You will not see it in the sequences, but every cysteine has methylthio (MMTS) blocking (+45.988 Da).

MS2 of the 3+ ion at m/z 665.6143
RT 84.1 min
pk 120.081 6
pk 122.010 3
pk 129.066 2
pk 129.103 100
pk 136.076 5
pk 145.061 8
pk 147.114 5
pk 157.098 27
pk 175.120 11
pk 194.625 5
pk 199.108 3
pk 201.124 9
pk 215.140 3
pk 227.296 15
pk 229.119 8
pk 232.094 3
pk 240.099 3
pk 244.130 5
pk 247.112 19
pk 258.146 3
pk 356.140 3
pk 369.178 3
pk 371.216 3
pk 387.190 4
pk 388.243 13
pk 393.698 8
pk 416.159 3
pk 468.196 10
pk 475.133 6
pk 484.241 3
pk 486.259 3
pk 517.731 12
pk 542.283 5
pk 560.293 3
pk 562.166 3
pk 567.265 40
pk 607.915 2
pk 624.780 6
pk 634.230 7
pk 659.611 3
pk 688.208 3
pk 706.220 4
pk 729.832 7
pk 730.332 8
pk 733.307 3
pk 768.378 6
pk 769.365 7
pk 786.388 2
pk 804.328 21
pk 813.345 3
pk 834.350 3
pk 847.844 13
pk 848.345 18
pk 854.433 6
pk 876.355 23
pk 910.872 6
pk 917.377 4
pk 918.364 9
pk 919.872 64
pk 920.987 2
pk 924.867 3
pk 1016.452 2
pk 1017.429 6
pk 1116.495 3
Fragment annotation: 175.120 y1 +R, 388.243 y3 +GR, 194.625 y3^2+, 560.293 y5 +GD, 786.388 y7 +PE, 393.698 y7^2+, 468.196 y8^2+ +C, 517.731 y9^2+ +V, 567.265 y10^2+ +V, 624.780 y11^2+ +D, 729.832 y13^2+ +N[Ammonia-loss]I, 804.328 y14^2+ +C, 847.844 y15^2+ +S, 876.355 y16^2+ +G, 919.872 y17^2+ +S, 157.098 b2 +GV, 244.130 b3 +S, 371.216 y3-NH3, 542.283 y5-H2O, 768.378 y7-H2O, 769.365 y7-NH3, 917.377 y8-H2O, 918.364 y8-NH3, 1016.452 y9-H2O, 1017.429 y9-NH3, 1116.495 y10-NH3, 129.103 a2, 659.611 precursor-H2O^3+, 145.061 SG internal, 201.124 ID-CO internal, 229.119 ID internal, 232.094 SGS internal, 475.133 CN[Ammonia-loss]ID internal, 730.332 y13^2+ M+1, 848.345 y15^2+ M+1
Peptide matches:
1. GVSGSCN[Ammonia-loss]IDVVCPEGDGRR (0.75)
Precursor neutral mass: 1993.821 Da

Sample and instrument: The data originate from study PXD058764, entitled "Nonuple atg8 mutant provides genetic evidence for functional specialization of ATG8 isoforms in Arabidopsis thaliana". Species sampled: Arabidopsis thaliana. Conditions of this sample: strain: Col-0; material: seedlings, 7-day-old; extract: streptavidin pull-down of biotinylated proteins, on-bead trypsin digest. Proteins were subjected to digestion with trypsin. Fragmentation was carried out by HCD, with Orbitrap Exploris 480 as the instrument.